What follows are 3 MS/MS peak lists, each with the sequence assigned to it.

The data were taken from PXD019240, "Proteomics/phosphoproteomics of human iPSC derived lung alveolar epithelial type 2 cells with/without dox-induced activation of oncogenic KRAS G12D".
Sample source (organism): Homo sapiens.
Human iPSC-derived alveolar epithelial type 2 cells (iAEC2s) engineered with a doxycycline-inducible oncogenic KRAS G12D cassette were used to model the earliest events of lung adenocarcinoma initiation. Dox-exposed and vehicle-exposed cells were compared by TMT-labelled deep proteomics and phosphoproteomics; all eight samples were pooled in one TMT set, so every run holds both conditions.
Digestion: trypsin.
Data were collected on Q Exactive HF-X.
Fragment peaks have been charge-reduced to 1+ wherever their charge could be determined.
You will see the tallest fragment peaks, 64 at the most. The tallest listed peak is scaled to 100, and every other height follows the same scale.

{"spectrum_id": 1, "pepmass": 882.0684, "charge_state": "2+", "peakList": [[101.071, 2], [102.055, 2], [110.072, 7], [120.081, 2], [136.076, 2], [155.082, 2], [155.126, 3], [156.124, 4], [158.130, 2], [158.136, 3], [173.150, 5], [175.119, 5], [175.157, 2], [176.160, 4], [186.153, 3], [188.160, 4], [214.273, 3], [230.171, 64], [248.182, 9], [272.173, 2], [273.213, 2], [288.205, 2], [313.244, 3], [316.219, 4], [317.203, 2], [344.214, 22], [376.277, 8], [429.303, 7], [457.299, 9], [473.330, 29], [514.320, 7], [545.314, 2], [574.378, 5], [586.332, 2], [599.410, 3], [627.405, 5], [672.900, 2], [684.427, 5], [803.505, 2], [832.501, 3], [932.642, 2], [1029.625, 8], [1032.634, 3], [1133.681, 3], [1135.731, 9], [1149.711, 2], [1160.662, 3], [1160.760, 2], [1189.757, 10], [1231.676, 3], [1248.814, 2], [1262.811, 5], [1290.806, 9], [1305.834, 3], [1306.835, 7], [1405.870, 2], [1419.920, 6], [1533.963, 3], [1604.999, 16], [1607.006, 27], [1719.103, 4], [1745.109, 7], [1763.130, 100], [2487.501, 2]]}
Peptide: (tmt)-NIGLGFK(tmt)TPK(tmt) with an M+1 precursor [secure]
Source protein: Small ribosomal subunit protein uS17 (RPS11, P62280); Neutral mass: 1762.122 Da (M+1 peak)
Annotation:
120.081,imm(F)
230.171,cleaved tag
316.219,a1
344.214,b1
376.277,y1
429.303,a2
457.299,b2
473.330,y2
514.320,b3
574.378,y3
599.410,a4
627.405,b4
684.427,b5
1135.731,y6
1248.814,y7
1305.834,y8
1306.835,y8 M+1

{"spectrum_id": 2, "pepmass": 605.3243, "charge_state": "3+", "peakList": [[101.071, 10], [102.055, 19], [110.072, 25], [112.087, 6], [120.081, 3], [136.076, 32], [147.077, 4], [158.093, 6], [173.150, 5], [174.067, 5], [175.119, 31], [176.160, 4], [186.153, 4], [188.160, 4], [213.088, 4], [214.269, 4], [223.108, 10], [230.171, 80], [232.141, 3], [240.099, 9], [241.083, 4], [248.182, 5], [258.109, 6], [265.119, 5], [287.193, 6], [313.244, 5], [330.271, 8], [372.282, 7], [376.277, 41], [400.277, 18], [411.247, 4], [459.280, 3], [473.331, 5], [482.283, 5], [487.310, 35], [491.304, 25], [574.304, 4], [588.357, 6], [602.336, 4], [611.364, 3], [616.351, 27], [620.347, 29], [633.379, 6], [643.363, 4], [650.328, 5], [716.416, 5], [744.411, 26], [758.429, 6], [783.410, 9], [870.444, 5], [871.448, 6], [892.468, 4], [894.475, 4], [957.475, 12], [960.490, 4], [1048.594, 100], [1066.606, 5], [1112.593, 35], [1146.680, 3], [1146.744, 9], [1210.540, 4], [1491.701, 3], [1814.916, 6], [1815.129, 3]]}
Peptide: K(tmt)EEQLSSYEDK(tmt) [probable]
Mass error: -0.0 ppm; Source protein: DNA repair protein RAD50 (RAD50, Q92878); Neutral mass: 1812.951 Da
Annotation:
101.071,imm(Q)
102.055,imm(E)
136.076,imm(Y)
230.171,cleaved tag
330.271,a1
376.277,y1
487.310,b2
491.304,y2
588.357,a3
602.336,y3-H2O
616.351,b3
620.347,y3
716.416,a4
744.411,b4
783.410,y4
870.444,y5
957.475,y6

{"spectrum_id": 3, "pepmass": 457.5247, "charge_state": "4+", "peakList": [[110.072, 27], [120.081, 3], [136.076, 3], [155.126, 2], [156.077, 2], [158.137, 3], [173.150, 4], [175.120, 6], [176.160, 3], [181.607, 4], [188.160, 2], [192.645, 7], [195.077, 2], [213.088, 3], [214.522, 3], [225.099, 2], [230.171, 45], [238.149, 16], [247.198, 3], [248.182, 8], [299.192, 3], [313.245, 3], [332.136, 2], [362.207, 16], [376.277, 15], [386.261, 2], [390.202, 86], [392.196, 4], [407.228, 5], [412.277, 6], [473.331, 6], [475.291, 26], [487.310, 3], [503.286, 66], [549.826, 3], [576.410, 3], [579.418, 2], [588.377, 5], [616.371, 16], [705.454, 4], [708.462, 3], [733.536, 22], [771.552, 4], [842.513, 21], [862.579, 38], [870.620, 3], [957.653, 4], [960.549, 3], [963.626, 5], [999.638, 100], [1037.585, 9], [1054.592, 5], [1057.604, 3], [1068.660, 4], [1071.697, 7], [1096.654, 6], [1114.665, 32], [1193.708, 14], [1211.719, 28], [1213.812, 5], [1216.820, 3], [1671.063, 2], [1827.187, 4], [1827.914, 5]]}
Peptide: (tmt)-C(cam)IIPN(deam)HEK(tmt)K(tmt) [secure]
Mass error: +0.2 ppm; Source protein: Myosin-9 (MYH9, P35579); Neutral mass: 1826.070 Da
Annotation:
110.072,imm(H)
213.088,internal PN(deam)
230.171,cleaved tag
362.207,a1
376.277,y1
390.202,b1
475.291,a2
487.310,internal EK(tmt)
503.286,b2
588.377,a3
616.371,b3
733.536,y2
862.579,y3
999.638,y4
1096.654,y5-H2O
1114.665,y5
1193.708,y6-H2O
1211.719,y6